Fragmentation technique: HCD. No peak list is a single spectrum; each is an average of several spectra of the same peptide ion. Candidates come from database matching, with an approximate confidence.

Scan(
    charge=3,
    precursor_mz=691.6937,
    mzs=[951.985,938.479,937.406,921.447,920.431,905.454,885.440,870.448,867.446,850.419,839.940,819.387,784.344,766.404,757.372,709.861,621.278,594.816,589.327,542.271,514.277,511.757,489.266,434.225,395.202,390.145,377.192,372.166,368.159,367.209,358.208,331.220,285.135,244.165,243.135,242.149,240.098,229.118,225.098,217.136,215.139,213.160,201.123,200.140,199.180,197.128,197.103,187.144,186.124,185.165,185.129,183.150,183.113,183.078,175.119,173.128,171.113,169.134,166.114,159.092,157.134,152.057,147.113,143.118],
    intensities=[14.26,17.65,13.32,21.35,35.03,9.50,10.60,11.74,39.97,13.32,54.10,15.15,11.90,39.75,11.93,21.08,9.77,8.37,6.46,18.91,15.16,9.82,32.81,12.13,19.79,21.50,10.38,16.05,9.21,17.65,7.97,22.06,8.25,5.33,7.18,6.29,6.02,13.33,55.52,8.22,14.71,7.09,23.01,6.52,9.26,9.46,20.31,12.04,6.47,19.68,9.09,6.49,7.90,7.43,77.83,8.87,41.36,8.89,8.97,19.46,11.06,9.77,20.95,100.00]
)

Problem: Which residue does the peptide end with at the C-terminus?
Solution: R, arginine.

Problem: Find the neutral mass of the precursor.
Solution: 2072.059 Da. Working: subtract the proton mass 1.00728 from the m/z, then multiply by 3.

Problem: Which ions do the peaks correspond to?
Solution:
m/z 175.119: y1 +R
m/z 331.220: y2 +R
m/z 166.114: y2(2+)
m/z 867.446: y6
m/z 434.225: y6(2+)
m/z 938.479: y7 +A
m/z 594.816: y9(2+) +HI
m/z 709.861: y11(2+) +TE
m/z 766.404: y12(2+) +I
m/z 839.940: y13(2+) +F
m/z 951.985: y15(2+) +SH
m/z 171.113: b2 +GI
m/z 395.202: b4 +SH
m/z 542.271: b5 +F
m/z 885.440: b8 +ITE
m/z 511.757: b9(2+) +H
m/z 850.419: y6-17
m/z 921.447: y7-17
m/z 377.192: b4-18
m/z 143.118: a2
m/z 367.209: a4
m/z 514.277: a5
m/z 157.134: internal IA-28
m/z 173.128: internal IS-28
m/z 183.113: internal IS-18
m/z 185.129: internal IA
m/z 187.144: internal IT-28
m/z 197.103: internal SH-28
m/z 197.128: internal IT-18
m/z 201.123: internal IS
m/z 215.139: internal IT
m/z 225.098: internal SH
m/z 285.135: internal HF
m/z 368.159: internal TEH
m/z 372.166: internal SHF

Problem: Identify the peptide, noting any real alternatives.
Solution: GISHFITEHIAPFYERR (high)

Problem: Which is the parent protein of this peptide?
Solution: Protein SseB (sseB, P0AFZ1), residues 228 to 244.

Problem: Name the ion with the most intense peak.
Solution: Ion: a2. m/z: 143.118. Corresponds to the first 2 residues (GI), charge 1+, minus CO.

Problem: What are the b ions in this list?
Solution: b2, b4, b5, b8 and b9.

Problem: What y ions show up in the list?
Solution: y1, y2, y6, y7, y9, y11, y12, y13 and y15.